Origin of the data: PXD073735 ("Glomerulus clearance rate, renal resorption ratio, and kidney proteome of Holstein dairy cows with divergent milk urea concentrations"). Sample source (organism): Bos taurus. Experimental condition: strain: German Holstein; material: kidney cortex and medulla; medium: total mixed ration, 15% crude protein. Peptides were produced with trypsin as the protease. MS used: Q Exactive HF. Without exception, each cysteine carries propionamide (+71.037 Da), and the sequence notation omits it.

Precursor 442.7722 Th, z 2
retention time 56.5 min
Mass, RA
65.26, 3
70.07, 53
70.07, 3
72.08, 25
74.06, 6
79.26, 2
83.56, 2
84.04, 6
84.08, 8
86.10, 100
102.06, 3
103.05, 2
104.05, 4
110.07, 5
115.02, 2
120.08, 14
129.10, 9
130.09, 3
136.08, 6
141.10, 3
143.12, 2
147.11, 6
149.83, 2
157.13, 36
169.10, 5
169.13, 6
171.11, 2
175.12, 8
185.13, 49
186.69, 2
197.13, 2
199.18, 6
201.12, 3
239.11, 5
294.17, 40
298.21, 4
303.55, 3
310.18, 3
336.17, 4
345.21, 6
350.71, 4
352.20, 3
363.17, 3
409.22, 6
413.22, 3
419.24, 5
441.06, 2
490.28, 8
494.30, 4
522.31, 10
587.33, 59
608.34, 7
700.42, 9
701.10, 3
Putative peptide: ALLPAMIR
Estimated confidence: 95%
Modified residues: none; Monoisotopic mass: 883.5313 Da; Error: -1.7 ppm; Cleavages seen: 5 of 7; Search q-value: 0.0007; From protein: Dehydrogenase/reductase SDR family member 7B (DHRS7B, Q3T0R4); Position in protein: 176-183; Neutral mass: 883.530 Da; Residues the ladder does not order: A1-L2, M6-I7
Identified fragments: 175.12 y1, 419.24 y3, 490.28 y4, 587.33 y5, 294.17 y5++, 700.42 y6, 350.71 y6++, 185.13 b2, 298.21 b3, 157.13 a2, 141.10 internal-PA-CO, 169.10 internal-PA, 70.07 immonium P, 86.10 immonium L/I, 104.05 immonium M